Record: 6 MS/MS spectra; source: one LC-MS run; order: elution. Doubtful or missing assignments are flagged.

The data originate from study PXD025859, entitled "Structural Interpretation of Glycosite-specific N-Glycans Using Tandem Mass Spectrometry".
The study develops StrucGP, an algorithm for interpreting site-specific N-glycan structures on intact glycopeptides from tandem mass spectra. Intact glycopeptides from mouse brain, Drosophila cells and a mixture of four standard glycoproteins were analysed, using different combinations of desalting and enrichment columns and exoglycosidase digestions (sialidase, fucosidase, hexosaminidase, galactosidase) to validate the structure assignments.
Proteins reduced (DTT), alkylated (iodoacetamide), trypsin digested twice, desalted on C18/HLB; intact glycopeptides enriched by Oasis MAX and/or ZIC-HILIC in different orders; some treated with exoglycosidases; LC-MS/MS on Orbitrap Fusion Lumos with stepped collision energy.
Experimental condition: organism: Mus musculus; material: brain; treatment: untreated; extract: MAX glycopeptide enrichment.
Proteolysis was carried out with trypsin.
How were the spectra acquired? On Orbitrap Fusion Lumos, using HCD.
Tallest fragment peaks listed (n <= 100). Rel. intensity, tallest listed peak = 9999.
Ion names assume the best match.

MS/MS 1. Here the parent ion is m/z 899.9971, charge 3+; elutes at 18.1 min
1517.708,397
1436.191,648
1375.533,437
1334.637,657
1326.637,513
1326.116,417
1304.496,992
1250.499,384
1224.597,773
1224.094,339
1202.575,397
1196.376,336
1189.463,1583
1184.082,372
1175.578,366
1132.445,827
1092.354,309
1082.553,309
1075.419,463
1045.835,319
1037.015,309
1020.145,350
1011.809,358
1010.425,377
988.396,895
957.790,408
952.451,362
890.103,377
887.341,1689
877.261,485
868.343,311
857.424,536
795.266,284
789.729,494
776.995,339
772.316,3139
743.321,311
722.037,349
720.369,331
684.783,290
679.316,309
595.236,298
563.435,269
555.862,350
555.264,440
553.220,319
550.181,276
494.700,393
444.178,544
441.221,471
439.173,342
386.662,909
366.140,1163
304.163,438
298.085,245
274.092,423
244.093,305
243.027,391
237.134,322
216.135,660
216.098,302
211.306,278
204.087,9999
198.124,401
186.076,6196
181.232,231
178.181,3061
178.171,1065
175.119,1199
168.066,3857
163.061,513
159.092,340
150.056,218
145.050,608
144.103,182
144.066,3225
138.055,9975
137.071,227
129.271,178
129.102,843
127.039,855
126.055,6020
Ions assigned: 175.119 y(1), 198.124 b(2)-H2O, 216.098 int. GSA, 216.135 b(2), 244.093 int. ADG, 304.163 y(2), 386.662 y(6)^2+, 441.221 y(3), 444.178 y(7)^2+, 494.700 y(8)^2+, 555.264 y(4), 595.236 y(11)^2+, 772.316 y(6), 877.261 b(7), 887.341 y(7), 988.396 y(8), 1075.419 y(9), 1092.354 b(9), 1132.445 y(10), 1189.463 y(11), 1304.496 y(12), 1375.533 y(13)
Best candidate: KSS(+79.97)C(+57.02)SSC(+57.02)SQSGSADGGSTN(+0.98)GC(+57.02)NHER
How sure: 0.90
Lower-ranked matches: none
Theoretical neutral mass: 2696.9487 Da; Precursor mass error: +7.7 ppm; Matched intensity: 21%; Bond coverage: 15 of 24; Precursor neutral mass: 2696.969 Da

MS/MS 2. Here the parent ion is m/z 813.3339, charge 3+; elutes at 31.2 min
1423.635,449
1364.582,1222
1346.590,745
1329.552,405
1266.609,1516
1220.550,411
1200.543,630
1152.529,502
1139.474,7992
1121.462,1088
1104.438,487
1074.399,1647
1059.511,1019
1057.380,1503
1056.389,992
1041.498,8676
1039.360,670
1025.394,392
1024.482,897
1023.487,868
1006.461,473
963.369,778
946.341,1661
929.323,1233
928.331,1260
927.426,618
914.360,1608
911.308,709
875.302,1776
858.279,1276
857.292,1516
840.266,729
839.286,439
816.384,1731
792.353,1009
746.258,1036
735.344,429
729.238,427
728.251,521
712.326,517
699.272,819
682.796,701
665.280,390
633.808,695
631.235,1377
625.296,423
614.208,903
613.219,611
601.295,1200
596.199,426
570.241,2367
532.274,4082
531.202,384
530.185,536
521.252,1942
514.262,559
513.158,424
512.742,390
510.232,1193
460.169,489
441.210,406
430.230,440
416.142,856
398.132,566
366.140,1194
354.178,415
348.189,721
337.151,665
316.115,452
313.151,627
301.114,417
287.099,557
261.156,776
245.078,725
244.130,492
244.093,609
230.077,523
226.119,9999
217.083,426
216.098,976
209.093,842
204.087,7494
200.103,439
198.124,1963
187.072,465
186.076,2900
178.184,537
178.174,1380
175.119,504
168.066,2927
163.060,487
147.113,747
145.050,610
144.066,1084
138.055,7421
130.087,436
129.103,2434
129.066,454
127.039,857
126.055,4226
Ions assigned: 129.103 y(1)-H2O, 130.087 y(1)-NH3, 147.113 y(1), 187.072 int. GE, 198.124 int. QP-CO, 200.103 int. AQ, 216.098 int. NT, 217.083 int. TD, 226.119 int. QP, 230.077 b(3), 244.093 int. EN, 244.130 y(2)-NH3, 245.078 int. DE, 261.156 y(2), 287.099 b(4), 301.114 int. GEN, 313.151 int. PQS, 316.115 int. DEA, 348.189 y(3), 354.178 int. QPQ, 398.132 b(5)-H2O, 416.142 b(5), 441.210 int. QPQS, 460.169 int. ENTD, 513.158 b(6)-NH3, 514.262 y(5)-H2O, 521.252 y(10)-H3PO4^2+, 530.185 b(6), 532.274 y(5), 570.241 y(10)^2+, 601.295 y(6)-H3PO4, 613.219 b(7)-H2O, 614.208 b(7)-NH3, 631.235 b(7), 633.808 y(12)-H3PO4^2+, 682.796 y(12)^2+, 699.272 y(6), 728.251 b(8)-H2O, 729.238 b(8)-NH3, 746.258 b(8), 816.384 y(8)-H3PO4, 857.292 b(9)-H2O, 858.279 b(9)-NH3, 875.302 b(9), 914.360 y(8), 928.331 b(10)-H2O, 946.341 b(10), 1025.394 y(9)-NH3, 1041.498 y(10)-H3PO4, 1056.389 b(11)-H2O, 1057.380 b(11)-NH3, 1074.399 b(11), 1121.462 y(10)-H2O, 1139.474 y(10), 1266.609 y(12)-H3PO4, 1364.582 y(12)
Best candidate: DGGGENTDEAQPQPQSQS(+79.97)PSSNK
How sure: 0.99
Lower-ranked matches: none
Theoretical neutral mass: 2436.9667 Da; Precursor mass error: +5.4 ppm; Matched intensity: 61%; Bond coverage: 16 of 22; Precursor neutral mass: 2436.980 Da

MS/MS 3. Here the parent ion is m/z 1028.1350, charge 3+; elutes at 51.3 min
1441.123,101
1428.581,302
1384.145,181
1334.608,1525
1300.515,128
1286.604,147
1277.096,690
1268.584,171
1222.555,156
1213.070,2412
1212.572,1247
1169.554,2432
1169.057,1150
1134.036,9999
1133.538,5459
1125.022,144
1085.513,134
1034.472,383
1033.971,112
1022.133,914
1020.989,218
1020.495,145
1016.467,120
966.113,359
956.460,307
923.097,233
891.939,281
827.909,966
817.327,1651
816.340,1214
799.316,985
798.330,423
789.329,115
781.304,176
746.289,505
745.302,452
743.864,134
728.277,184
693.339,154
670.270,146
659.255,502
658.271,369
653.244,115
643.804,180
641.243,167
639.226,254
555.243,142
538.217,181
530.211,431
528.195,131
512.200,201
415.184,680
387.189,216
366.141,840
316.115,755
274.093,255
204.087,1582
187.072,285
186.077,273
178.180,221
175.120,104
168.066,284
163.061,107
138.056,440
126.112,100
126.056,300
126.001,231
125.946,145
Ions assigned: 175.120 y(1), 187.072 b(2), 316.115 b(3), 387.189 a(4), 415.184 b(4), 512.200 b(5)-H2O, 530.211 b(5), 641.243 b(6)-NH3, 643.804 y(11)^2+, 658.271 b(6), 693.339 y(12)^2+, 728.277 b(7)-NH3, 743.864 y(13)^2+, 745.302 b(7), 798.330 b(8)-H2O, 799.316 b(8)-NH3, 816.340 b(8), 827.909 y(15)^2+, 891.939 y(16)^2+, 923.097 y(25)^3+, 956.460 y(17)^2+, 966.113 y(26)^3+, 1020.989 y(18)^2+, 1022.133 prec-H2O^3+, 1085.513 y(19)^2+, 1125.022 y(20)-H2O^2+, 1134.036 y(20)^2+, 1169.554 y(21)^2+, 1213.070 y(22)^2+, 1268.584 y(11)-H2O, 1277.096 y(23)^2+, 1286.604 y(11), 1300.515 b(12), 1334.608 y(24)^2+, 1384.145 y(25)^2+, 1428.581 b(13)
Best candidate: GEEVDQSAPEQ(+0.98)EQPATVSHEEEQASTIR
How sure: 0.50
Lower-ranked matches: GEEVDQ(+0.98)SAPEQEQPATVSHEEEQASTIR - 0.45
Precursor neutral mass: 3081.383 Da

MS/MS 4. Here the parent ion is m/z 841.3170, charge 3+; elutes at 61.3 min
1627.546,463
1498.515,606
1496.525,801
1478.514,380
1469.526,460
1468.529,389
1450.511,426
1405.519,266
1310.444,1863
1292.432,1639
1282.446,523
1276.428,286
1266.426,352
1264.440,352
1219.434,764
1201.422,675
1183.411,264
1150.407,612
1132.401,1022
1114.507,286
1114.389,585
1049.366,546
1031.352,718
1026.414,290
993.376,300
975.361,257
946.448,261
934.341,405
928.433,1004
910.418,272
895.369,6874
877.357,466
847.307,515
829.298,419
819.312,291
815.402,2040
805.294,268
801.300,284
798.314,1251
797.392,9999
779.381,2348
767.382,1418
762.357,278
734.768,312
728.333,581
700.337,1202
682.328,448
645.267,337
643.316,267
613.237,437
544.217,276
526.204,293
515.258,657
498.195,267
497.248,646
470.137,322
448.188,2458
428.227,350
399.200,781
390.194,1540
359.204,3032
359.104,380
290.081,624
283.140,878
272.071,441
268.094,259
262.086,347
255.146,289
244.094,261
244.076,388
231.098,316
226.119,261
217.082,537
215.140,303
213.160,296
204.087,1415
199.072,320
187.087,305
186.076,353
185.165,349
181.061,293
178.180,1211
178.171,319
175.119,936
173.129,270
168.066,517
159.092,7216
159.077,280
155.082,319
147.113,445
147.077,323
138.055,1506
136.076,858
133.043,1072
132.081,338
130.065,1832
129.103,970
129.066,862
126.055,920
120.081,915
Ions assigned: 120.081 imm(F), 133.043 imm(C(cam)), 155.082 int. PG, 159.092 imm(W), 175.119 y(1), 199.072 int. SE-H2O, 217.082 int. SE, 262.086 a(2), 272.071 b(2)-H2O, 283.140 int. PGQ, 290.081 b(2), 359.104 b(3)-H2O, 359.204 y(3), 399.200 y(8)-H3PO4^2+, 428.227 y(4)-H3PO4, 448.188 y(8)^2+, 515.258 y(5)-H3PO4, 526.204 y(4), 613.237 y(5), 643.316 y(6)-H3PO4, 700.337 y(7)-H3PO4, 797.392 y(8)-H3PO4, 798.314 y(7), 819.312 a(7), 829.298 b(7)-H2O, 847.307 b(7), 877.357 y(8)-H2O, 895.369 y(8), 928.433 y(9)-H3PO4, 934.341 b(8), 1026.414 y(9), 1031.352 b(9)-H2O, 1049.366 b(9), 1114.507 y(10)-H3PO4, 1132.401 b(10)-H2O, 1150.407 b(10), 1282.446 a(11), 1292.432 b(11)-H2O, 1310.444 b(11), 1468.529 a(12), 1469.526 a(12) isotope, 1478.514 b(12)-H2O, 1496.525 b(12)
Best candidate: EC(+57.02)SEFGHSDTC(+57.02)WMPGQSS(+79.97)PSR
How sure: 0.98
Lower-ranked matches: none
Theoretical neutral mass: 2520.9134 Da; Precursor mass error: +6.2 ppm; Matched intensity: 62%; Bond coverage: 13 of 20; Precursor neutral mass: 2520.929 Da

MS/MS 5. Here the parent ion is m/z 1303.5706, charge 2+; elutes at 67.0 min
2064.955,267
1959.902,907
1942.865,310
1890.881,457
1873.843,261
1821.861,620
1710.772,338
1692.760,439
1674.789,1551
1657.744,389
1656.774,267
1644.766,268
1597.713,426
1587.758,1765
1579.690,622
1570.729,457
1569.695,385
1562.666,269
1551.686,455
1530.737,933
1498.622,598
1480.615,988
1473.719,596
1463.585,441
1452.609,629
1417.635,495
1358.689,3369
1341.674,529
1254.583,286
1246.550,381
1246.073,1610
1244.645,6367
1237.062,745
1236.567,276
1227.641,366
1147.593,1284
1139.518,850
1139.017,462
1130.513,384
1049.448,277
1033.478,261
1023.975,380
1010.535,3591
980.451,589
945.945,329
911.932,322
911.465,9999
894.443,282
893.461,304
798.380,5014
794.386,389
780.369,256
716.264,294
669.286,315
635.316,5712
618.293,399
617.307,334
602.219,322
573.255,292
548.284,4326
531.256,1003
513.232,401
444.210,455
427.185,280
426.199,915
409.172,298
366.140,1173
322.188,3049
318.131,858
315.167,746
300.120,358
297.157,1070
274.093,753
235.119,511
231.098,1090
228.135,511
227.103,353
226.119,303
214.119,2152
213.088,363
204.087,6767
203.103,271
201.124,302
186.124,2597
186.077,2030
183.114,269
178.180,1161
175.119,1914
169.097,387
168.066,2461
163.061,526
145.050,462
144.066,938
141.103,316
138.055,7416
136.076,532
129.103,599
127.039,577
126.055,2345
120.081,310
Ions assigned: 120.081 imm(F), 136.076 imm(Y), 175.119 y(1), 183.114 int. VT-H2O, 186.124 a(2), 201.124 int. VT, 203.103 int. TE-CO, 213.088 int. TE-H2O, 214.119 b(2), 227.103 int. PE, 231.098 int. TE, 235.119 int. PH, 297.157 b(3)-H2O, 300.120 int. TES-H2O, 315.167 b(3), 318.131 int. TES, 322.188 y(2), 426.199 b(4)-H2O, 427.185 b(4)-NH3, 444.210 b(4), 513.232 b(5)-H2O, 531.256 y(4)-NH3, 548.284 y(4), 617.307 y(5)-H2O, 618.293 y(5)-NH3, 635.316 y(5), 780.369 y(6)-H2O, 794.386 y(14)^2+, 798.380 y(6), 893.461 y(7)-H2O, 894.443 y(7)-NH3, 911.465 y(7), 945.945 y(17)-H3PO4^2+, 1010.535 y(8), 1147.593 y(9), 1244.645 y(10), 1246.550 y(22)^2+, 1254.583 prec-H3PO4^2+, 1341.674 y(11)-NH3, 1358.689 y(11), 1473.719 y(12), 1498.622 b(15)-H3PO4, 1530.737 y(13), 1570.729 y(14)-NH3, 1587.758 y(14), 1656.774 y(15)-H2O, 1674.789 y(15), 1710.772 b(17)-H3PO4, 1821.861 y(16), 1873.843 b(18)-H3PO4, 1890.881 y(17)-H3PO4, 2064.955 y(19)-H3PO4
Best candidate: NVTESSS(+79.97)FSGGDNPHVLYSPEFR
How sure: 0.90
Lower-ranked matches: NVTESS(+79.97)SFSGGDNPHVLYSPEFR - 0.05
Theoretical neutral mass: 2605.1122 Da; Precursor mass error: +5.5 ppm; Matched intensity: 62%; Bond coverage: 19 of 22; Precursor neutral mass: 2605.127 Da

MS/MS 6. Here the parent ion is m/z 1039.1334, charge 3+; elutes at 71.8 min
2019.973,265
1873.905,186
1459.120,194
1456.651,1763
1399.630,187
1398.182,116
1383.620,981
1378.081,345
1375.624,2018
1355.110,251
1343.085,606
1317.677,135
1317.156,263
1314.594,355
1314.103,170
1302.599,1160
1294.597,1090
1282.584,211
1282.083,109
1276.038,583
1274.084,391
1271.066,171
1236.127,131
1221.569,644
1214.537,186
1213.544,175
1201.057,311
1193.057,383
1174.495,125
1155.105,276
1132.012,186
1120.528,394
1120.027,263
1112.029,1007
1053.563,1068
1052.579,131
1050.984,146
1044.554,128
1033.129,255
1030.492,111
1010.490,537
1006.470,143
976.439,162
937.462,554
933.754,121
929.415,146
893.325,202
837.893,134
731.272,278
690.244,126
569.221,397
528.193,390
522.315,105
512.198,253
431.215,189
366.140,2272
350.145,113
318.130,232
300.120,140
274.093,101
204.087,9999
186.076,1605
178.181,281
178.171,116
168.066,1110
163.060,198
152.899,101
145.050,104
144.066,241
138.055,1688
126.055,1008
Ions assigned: 300.120 b(3)-H2O, 318.130 b(3), 431.215 b(4), 929.415 y(17)^2+, 976.439 y(26)^3+, 1006.470 prec-H3PO4^3+, 1033.129 prec-H2O^3+, 1132.012 y(20)^2+, 1213.544 y(21)^2+, 1271.066 y(22)^2+, 1343.085 y(24)^2+, 1399.630 y(25)^2+
Best candidate: STELGSDYYELSDSRGSAQESLDTIS(+79.97)PK
How sure: 0.50
Lower-ranked matches: STELGSDYY(+79.97)ELSDSRGSAQESLDTISPK - 0.10; STELGSDYYELSDSRGSAQES(+79.97)LDTISPK - 0.10; STELGSDYYELSDSRGSAQESLDT(+79.97)ISPK - 0.05
Precursor neutral mass: 3114.378 Da